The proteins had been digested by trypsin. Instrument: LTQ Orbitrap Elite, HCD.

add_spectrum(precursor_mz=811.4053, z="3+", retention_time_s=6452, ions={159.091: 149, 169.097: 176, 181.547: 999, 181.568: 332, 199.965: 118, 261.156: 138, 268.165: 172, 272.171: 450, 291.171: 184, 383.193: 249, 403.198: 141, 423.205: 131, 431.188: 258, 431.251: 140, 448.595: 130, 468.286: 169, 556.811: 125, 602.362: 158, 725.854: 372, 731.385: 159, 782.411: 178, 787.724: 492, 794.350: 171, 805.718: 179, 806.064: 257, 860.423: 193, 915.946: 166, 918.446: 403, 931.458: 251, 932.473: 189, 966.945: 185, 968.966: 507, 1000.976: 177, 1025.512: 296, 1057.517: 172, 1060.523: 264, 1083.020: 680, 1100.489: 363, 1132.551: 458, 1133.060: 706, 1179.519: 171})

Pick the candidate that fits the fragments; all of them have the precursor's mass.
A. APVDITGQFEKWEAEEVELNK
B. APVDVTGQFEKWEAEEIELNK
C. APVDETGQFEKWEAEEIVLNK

Answer: A

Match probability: 99%
Peak assignments: {"immonium W": 159.091, "b2": 169.097, "y2": 261.156, "b3": 268.165, "b4": 383.193, "y5": 602.362, "y6": 731.385, "b8": 782.411, "y20³⁺": 787.724, "parent-NH3³⁺": 805.718, "y7": 860.423, "b16²⁺": 915.946, "y15²⁺": 918.446, "y8": 931.458, "y16²⁺": 968.966, "y17²⁺": 1025.512, "y9": 1060.523, "y18²⁺": 1083.020, "y19²⁺": 1132.551, "y19²⁺ 13C": 1133.060}